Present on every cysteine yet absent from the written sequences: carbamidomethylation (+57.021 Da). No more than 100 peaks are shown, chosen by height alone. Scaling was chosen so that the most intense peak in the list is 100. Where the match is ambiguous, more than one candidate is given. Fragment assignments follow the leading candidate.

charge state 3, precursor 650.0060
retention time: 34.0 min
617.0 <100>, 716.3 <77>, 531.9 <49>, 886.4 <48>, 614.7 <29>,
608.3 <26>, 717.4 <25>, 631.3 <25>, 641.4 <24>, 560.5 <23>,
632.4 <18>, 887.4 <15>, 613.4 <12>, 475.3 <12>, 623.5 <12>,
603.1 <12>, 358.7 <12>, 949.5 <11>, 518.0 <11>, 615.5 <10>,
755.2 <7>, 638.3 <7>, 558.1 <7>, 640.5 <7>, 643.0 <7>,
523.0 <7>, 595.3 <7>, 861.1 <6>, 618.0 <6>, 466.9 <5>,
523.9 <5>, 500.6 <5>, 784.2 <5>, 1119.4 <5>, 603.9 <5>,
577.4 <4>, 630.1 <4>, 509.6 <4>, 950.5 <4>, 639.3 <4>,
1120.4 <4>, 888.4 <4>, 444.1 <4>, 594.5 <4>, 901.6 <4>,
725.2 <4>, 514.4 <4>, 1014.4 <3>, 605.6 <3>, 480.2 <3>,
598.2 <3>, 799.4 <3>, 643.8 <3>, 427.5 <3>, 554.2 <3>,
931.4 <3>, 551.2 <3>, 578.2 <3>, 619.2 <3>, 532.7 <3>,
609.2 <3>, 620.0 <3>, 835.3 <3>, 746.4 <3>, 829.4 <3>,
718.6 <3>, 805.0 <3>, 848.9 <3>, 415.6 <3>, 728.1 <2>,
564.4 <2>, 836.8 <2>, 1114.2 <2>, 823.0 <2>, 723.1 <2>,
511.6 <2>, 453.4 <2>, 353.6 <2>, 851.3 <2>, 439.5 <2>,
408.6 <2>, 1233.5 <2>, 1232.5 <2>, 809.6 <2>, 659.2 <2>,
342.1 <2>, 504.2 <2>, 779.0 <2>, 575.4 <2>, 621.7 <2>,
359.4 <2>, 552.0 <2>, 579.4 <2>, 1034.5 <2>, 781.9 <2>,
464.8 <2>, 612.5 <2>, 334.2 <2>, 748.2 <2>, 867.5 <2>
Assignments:
  504.2 y(4)
  716.3 y(6) +PD
  358.7 y(6) 2+
  829.4 y(7) +L
  886.4 y(8) +G
  949.5 b(9)
  475.3 b(9) 2+
  531.9 b(10) 2+ +L
  560.5 b(11) 2+ +G
  617.0 b(12) 2+ +L
  608.3 b(12)-NH3 2+ or b(12)-H2O 2+
  717.4 y(6) M+1
  887.4 y(8) M+1
  950.5 b(9) M+1
Proposed sequence: EGAHVLDINLGLPDIDEK
Probability: 99%
Lower-ranked matches: n/a
Monoisotopic mass: 1946.9949 Da; Precursor error: +0.6 ppm; Bonds covered: 5 of 17; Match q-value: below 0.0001

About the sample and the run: The sample derives from Eubacterium limosum. Conditions of this sample: strain: ATCC 8486; genome: CP019962.1; material: cells; treatment: gamma-butyrobetaine as growth substrate; dose: 50 mM; medium: defined anaerobic low salt medium. Proteins were cut into peptides with trypsin. The peptides were measured on Orbitrap Fusion. MS2 resolution: low (0.5 m/z tolerance).